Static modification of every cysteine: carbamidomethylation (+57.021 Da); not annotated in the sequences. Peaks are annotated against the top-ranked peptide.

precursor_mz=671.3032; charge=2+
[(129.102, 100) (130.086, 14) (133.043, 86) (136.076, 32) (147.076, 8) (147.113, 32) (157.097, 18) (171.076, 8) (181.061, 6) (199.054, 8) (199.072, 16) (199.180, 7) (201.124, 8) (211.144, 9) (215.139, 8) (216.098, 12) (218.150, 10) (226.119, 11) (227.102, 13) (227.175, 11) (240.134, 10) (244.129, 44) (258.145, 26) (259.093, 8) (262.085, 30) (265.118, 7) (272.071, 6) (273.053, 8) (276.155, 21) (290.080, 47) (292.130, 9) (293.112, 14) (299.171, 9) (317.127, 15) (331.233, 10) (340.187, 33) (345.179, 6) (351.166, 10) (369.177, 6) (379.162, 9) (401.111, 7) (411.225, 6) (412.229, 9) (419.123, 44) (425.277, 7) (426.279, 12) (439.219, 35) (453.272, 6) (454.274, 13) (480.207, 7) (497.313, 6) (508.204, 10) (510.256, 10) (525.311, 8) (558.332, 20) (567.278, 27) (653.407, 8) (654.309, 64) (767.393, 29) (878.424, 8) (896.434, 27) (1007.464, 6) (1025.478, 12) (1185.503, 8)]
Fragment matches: 147.113: y1 +K | 276.155: y2 +E | 439.219: y3 +Y | 510.256: y4 +A | 567.278: y5 +G | 654.309: y6 +S | 767.393: y7 +I | 896.434: y8 +E | 1025.478: y9 +E | 1185.503: y10 +C | 157.097: b2 +GV | 317.127: b3 +C | 130.086: y1-17 | 258.145: y2-18 | 878.424: y8-18 | 1007.464: y9-18 | 129.102: a2 | 201.124: internal IS | 216.098: internal SGA | 259.093: internal EE | 262.085: internal CE-28 | 265.118: internal YE-28 | 272.071: internal CE-18 | 290.080: internal CE | 292.130: internal GAY | 293.112: internal YE | 379.162: internal SGAY | 401.111: internal CEE-18 | 419.123: internal CEE | 133.043: Imm-C(cam) | 136.076: Imm-Y
Interpretation: GVCEEISGAYEK (99%)
Mods: only the fixed ones
Theoretical neutral mass: 1340.5918 Da
Precursor error: +0.0 ppm
Intensity explained: 68%
Precursor neutral mass: 1340.592 Da

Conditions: Proteins were digested with trypsin. Mass spectrometer used: Q Exactive.